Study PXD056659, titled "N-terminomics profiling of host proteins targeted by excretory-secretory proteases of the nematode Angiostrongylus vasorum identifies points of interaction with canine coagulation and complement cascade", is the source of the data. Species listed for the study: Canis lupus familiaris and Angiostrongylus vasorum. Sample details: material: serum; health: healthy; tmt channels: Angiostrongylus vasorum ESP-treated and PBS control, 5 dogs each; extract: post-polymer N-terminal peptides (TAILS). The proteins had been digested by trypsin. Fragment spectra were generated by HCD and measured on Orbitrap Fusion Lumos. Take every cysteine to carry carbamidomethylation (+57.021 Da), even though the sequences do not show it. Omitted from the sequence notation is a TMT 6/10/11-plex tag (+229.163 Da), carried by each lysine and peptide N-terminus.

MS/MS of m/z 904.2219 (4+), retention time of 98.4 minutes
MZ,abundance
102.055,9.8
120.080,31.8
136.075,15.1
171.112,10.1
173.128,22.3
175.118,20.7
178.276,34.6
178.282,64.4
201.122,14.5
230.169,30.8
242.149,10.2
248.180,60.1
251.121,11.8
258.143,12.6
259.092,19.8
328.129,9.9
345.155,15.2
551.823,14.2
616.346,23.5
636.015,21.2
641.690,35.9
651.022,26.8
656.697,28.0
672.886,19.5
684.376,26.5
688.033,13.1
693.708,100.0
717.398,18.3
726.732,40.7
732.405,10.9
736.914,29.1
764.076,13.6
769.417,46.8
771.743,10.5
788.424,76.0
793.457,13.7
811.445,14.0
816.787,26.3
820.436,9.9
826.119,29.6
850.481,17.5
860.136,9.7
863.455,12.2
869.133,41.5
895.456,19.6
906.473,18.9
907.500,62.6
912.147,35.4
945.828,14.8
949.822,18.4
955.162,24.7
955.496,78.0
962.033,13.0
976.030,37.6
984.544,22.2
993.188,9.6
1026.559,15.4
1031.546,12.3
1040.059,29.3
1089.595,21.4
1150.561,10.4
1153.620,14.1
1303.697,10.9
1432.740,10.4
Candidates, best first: {"SGFKSHELQLNNHQVQGLEEELQFSLGS": "near certain"}
Bonds covered: 16 of 27
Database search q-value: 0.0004
Order not shown by the fragments: S1-H6, L22-S28
What each peak is: Imm-E = 102.055 | Imm-F = 120.080 | GL internal = 171.112 | SL-CO internal = 173.128 | SL internal = 201.122 | cleaved tag = 230.169 | LQ internal = 242.149 | y3-H2O = 258.143 | EE internal = 259.092 | b6 2+ = 551.823 | b7 2+ = 616.346 | b13 3+ = 651.022 | b8 2+ = 672.886 | b14 3+ = 693.708 | b15 3+ = 726.732 | b9 2+ = 736.914 | b16 3+ = 769.417 | b17 3+ = 788.424 | b10 2+ = 793.457 | b18 3+ = 826.119 | b11 2+ = 850.481 | b19 3+ = 869.133 | b12 2+ = 907.500 | b20 3+ = 912.147 | b21 3+ = 955.162 | b21 3+ 13C = 955.496 | b13 2+ = 976.030 | b14-NH3 2+ = 1031.546 | b14 2+ = 1040.059 | b15 2+ = 1089.595 | b16 2+ = 1153.620